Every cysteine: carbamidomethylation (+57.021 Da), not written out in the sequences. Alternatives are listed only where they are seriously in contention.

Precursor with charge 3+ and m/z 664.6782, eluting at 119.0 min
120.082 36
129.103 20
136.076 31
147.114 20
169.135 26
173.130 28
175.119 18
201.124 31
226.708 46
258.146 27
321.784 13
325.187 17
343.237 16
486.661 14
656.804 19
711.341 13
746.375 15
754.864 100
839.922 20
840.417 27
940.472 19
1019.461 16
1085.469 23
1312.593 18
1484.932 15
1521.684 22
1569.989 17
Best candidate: ISLGLPVGAVINCADNTGAK + a sodium ion in place of a proton (+21.982 Da) (site open) 0.40 or another sequence or form 0.60
Precursor neutral mass: 1991.013 Da
Fragment ions: y1 (147.114), y10 (1085.469), y13 (1312.593), y13++ (656.804), y15++ (754.864), y17++ (839.922), b2 (201.124), y1-H2O (129.103), y3-NH3 (258.146), a2 (173.130), int PVGA (325.187), y17++ iso1 (840.417)

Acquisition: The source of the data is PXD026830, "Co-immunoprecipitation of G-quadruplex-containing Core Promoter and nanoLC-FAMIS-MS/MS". This one is from Homo sapiens. Protease: trypsin. The fragmentation method was HCD, and the measurements were made on Orbitrap Exploris 480.